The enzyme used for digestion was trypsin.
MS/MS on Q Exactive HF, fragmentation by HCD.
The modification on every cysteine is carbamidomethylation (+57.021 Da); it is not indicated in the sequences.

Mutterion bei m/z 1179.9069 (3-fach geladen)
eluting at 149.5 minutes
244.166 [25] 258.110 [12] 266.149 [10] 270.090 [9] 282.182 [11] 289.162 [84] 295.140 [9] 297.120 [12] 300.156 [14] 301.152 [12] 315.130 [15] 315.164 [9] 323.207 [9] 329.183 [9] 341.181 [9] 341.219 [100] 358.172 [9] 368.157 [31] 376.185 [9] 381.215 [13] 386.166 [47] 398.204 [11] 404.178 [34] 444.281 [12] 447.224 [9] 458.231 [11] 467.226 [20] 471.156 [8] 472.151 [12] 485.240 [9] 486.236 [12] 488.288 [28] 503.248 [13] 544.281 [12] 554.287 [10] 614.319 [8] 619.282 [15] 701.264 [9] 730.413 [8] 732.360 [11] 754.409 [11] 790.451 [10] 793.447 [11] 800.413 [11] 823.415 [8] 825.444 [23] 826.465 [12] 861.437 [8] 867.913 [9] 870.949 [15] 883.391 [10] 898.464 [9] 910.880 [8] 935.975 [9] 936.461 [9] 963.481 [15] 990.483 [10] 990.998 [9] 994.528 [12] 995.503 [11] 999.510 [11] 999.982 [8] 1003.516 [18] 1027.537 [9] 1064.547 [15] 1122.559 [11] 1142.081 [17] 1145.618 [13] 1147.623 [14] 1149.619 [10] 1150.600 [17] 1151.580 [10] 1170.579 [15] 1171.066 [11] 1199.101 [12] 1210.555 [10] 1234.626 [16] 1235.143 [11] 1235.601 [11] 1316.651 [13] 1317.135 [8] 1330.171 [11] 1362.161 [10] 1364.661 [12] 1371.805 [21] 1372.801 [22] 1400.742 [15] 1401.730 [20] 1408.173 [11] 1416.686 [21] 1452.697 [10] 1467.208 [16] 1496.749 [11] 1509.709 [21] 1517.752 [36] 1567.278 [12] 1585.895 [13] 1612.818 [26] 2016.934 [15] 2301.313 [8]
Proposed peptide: SSTGAVTTSNYANWVQEKPDHLFTGLIGGTN(+0.98)NR at M+1 (probable)
Modified residues: deamidation on N31
Theoretical neutral mass: 3535.6968 Da
Cleavages seen: 17 of 32
Residues whose order the peaks leave open: S1-A5, S9-Y11, W14-V15, Q16-E17, P19-D20, H21-L22, T24-L26, G28-T30, N32-R33
Fragment annotation: 341.219 -> int GLIG, 289.162 -> y2+, 386.166 -> b5-H2O+, 1517.752 -> y27++, 404.178 -> b5+, 1612.818 -> y15+, 1416.686 -> y25++, 1003.516 -> y10+, 1150.600 -> y11+, 1142.081 -> y20++, 1234.626 -> y22++, 1467.208 -> y26++, 1400.742 -> y13+, 619.282 -> y6+, 870.949 -> y16++, 315.130 -> b4-H2O+, 503.248 -> b6+, 1364.661 -> y24-NH3++, 258.110 -> b3-H2O+, 1199.101 -> y21++, 1567.278 -> b30++, 732.360 -> y7+, 999.510 -> y18++, 1408.173 -> y25-NH3++, 990.483 -> y18-H2O++, 358.172 -> y7-NH3++, 485.240 -> b6-H2O+, 376.185 -> a5+, 990.998 -> y18-NH3++, 341.181 -> int KPD, 329.183 -> int TGAV